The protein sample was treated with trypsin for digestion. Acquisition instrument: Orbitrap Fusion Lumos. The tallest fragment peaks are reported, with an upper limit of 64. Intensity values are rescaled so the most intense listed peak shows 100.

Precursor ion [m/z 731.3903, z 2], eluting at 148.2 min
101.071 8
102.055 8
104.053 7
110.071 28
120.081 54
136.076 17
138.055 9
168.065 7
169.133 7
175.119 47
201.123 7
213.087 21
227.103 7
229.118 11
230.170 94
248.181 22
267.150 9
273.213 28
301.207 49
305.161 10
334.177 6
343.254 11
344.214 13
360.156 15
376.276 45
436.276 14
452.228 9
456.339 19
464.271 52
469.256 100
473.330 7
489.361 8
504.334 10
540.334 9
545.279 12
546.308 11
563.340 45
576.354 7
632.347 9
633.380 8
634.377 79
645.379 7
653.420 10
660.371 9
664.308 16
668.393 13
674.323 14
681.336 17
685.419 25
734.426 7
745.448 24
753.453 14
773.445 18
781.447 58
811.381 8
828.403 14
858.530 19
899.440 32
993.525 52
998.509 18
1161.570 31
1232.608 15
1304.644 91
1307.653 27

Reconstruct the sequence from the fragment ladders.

Precursor (2+) at m/z 731.3903: neutral mass 1460.766 Da.

y ions, from the C-terminus, starting at water plus a proton (19.018):
y1 175.119: +156.101 = R
y3 469.256: +294.137 = tentatively F + F
y5 681.336: +212.080 = a gap that could be D + P
y6 828.403: +147.067 = F
y7 899.440: +71.037 = A
y8 998.509: +99.069 = V
y9 1161.570: +163.061 = Y
End of the y ladder to MH+: 300.20 = A with the terminal +229.16

b series, reading in from the N-terminus, initial value a proton (1.007):
b1 301.207: +300.200 = A with the terminal +229.16
b2 464.271: +163.064 = Y
b3 563.340: +99.069 = V
b4 634.377: +71.037 = A
b5 781.447: +147.070 = F
b7 993.525: +212.078 = a gap that could be D + P
From the final b ion to the full peptide (MH+, water subtracted): 450.24 = a stretch of undetermined residues

These steps get as far as (+229.16)-AYVAF{212.078}{294.137}R, leaving the gaps open.

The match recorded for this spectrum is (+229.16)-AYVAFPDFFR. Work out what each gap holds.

PD weighs 212.080, for the gap of 212.078.
FF weighs 294.137, for the gap of 294.137.
Its calculated mass is 1460.766 Da, and the precursor gives 1460.766.

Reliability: 0.99
Fragment assignments:
- y3, 469.256
- whole tag, 230.170
- b4, 634.377
- b5, 781.447
- imm. F, 120.081
- b7, 993.525
- b2, 464.271
- b1, 301.207
- y1, 175.119
- b3, 563.340
- y7, 899.440
- y9, 1161.570
- a1, 273.213
- internal PD, 213.087
- y8, 998.509
- y5, 681.336
- imm. Y, 136.076
- y5-NH3, 664.308
- internal FPD, 360.156
- y6, 828.403
- a2, 436.276
- a5, 753.453
- y2-NH3, 305.161
- y3-NH3, 452.228
- y6-NH3, 811.381
- internal YVA, 334.177